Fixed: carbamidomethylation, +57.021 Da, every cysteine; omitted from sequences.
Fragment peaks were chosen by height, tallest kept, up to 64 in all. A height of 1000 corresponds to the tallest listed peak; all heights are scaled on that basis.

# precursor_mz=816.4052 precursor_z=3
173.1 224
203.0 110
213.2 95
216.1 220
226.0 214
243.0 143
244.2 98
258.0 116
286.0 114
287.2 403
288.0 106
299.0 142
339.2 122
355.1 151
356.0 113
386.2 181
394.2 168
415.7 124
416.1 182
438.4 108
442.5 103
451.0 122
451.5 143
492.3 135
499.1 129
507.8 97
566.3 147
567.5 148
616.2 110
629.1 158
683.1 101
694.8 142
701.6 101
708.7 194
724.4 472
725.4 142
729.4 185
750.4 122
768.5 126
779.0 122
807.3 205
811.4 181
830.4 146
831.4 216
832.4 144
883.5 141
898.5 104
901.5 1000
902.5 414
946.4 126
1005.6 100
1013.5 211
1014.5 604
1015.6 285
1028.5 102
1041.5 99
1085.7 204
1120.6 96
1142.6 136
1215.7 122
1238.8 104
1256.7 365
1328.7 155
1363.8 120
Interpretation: TAIKETDAAIANGADSSP[Oxidation]QLVACK
Confidence in the match: 30%
Measured neutral mass: 2446.194 Da
Interpreted peaks:
b9: 901.5
b10: 1014.5
b13: 1256.7
b10 13C: 1015.6
b2: 173.1
y7: 831.4
b11: 1085.7
b13++: 629.1
b8: 830.4
y7 13C: 832.4
b9++: 451.5
b9-H2O: 883.5
b8++: 415.7
y9: 1005.6
b10++: 507.8
y10: 1120.6

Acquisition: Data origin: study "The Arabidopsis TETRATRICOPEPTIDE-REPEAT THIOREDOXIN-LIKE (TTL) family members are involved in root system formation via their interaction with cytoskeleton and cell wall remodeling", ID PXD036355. The biological source of the sample is Arabidopsis thaliana. The protease used was trypsin. Mass spectrometer: Orbitrap Fusion. Fragments were measured at unit resolution, so match them within 0.5 m/z.